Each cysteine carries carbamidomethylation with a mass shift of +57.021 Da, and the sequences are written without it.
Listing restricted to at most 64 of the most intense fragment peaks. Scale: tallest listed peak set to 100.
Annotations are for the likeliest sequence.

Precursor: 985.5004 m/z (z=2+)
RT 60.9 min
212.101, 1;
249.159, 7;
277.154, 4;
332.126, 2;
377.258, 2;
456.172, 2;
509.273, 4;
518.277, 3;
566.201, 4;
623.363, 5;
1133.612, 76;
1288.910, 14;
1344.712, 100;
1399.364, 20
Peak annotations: y5 at 509.273 | y11 at 1133.612 | y13 +PN at 1344.712 | b2 +YL at 277.154 | a2 at 249.159 | PN internal at 212.101
First choice: YLFSDPNPTAEILFGGTK, 60%
Neutral mass: 1968.986 Da

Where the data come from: The enzyme used for digestion was trypsin. Instrument used: Q Exactive.